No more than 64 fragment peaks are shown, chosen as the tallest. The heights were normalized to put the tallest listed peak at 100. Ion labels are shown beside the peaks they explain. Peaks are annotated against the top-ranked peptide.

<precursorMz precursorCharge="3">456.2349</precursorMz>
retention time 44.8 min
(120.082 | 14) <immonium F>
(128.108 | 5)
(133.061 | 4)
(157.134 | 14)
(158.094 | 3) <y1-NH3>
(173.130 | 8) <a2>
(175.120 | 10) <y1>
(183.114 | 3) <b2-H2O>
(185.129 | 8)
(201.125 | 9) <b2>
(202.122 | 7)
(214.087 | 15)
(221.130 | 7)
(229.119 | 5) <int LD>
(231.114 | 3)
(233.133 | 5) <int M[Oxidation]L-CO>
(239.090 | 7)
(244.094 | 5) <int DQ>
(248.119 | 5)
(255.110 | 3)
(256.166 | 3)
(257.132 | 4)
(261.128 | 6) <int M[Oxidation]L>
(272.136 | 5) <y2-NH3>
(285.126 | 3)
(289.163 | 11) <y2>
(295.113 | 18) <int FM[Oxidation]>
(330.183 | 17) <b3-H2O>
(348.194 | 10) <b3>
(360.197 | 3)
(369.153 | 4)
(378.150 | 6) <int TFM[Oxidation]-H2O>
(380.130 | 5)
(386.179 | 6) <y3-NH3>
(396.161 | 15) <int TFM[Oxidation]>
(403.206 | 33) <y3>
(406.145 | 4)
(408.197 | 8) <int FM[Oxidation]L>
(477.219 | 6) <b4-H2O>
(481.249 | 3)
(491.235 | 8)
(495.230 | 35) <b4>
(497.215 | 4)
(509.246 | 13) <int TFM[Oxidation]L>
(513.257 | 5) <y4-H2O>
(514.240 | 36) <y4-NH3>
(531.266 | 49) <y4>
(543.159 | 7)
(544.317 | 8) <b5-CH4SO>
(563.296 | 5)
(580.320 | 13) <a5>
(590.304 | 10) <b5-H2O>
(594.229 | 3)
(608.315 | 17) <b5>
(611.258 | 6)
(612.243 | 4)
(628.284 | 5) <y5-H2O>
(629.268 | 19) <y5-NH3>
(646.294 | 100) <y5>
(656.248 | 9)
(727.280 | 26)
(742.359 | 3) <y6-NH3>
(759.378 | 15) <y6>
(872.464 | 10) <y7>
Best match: VTFM[Oxidation]LLDQNNR (0.99)
Mods: oxidation on M4
Elemental formula: C58H95N17O19S
Monoisotopic mass: 1365.6711 Da
Mass error: +8.6 ppm
Matched intensity: 76%
Backbone bonds with an ion: 9 of 10
Organism: Homo sapiens

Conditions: The sample was prepared from Homo sapiens. The digest was prepared with trypsin. Fragmentation was carried out by HCD.